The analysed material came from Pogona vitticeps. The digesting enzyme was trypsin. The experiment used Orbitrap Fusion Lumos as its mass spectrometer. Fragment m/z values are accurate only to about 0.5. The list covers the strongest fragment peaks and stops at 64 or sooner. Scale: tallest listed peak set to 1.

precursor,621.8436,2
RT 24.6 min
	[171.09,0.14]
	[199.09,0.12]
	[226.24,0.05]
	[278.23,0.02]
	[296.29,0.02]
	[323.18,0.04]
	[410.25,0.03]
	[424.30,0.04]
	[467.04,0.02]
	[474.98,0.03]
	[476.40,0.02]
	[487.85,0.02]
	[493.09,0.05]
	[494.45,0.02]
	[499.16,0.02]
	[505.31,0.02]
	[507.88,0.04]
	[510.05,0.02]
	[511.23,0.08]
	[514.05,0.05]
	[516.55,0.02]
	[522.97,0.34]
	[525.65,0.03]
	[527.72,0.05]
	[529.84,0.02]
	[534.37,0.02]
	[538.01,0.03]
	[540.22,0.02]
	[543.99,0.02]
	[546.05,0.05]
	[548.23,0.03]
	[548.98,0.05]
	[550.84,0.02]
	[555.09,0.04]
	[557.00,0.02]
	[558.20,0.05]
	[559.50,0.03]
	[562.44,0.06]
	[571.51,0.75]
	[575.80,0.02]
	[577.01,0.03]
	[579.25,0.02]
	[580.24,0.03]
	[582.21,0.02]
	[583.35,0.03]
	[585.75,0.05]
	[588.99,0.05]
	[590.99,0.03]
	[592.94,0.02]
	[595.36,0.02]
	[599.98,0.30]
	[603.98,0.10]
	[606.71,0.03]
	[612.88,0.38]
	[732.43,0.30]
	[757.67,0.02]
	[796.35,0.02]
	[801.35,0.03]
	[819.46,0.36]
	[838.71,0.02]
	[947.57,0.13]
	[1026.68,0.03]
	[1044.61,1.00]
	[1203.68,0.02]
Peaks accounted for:
548.23  y5
732.43  y7 +PS
819.46  y8 +S
410.25  y8^2+
947.57  y9 +K
1044.61  y10 +P
522.97  y10^2+
571.51  y11^2+ +P
199.09  b2 +TP
296.29  b3 +P
424.30  b4 +K
511.23  b5 +S
801.35  y8-18
1026.68  y10-18
278.23  b3-18
171.09  a2
612.88  precursor-18^2+
Best hit: TPPKSPSSAKSR, firm
Mass error: -0.1 ppm | Explained intensity: 68% | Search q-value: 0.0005 | Observed mass: 1241.673 Da | Order not shown by the fragments: P6-S7, S8-R12